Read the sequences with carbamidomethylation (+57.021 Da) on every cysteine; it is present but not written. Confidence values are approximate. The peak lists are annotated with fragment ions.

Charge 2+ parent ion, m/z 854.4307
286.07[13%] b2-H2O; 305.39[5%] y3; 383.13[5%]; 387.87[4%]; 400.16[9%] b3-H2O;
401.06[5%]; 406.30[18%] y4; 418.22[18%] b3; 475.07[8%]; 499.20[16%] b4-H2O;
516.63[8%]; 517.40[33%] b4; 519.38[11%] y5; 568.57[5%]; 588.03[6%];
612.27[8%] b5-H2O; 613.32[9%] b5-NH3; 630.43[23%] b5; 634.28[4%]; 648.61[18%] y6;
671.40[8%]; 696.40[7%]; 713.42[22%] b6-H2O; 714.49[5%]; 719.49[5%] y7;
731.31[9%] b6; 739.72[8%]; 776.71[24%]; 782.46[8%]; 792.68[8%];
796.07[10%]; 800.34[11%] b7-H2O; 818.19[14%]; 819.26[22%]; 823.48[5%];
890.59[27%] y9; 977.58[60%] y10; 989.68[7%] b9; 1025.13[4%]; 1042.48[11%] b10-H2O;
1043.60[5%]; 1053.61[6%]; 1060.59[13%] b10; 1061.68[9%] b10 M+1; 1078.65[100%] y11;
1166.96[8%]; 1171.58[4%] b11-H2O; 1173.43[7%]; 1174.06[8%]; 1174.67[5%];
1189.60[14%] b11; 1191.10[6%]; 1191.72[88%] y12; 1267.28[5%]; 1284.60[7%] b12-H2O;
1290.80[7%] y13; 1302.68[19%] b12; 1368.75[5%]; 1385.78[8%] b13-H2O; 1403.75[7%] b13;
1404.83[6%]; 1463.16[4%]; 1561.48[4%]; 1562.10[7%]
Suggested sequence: (+42.01)-FNNVLTSNGAEITGTK, favoured, 75%

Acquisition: The sample was prepared from Bacillus subtilis subsp. subtilis str. 168. Experimental condition: strain: 168; material: cells; medium: LB; extract: anti-FLAG affinity pull-down, in-gel tryptic digest. Proteolysis: trypsin. Tandem mass spectra were obtained on Q Exactive Plus. Fragment masses are of low resolution, good to about 0.5 m/z.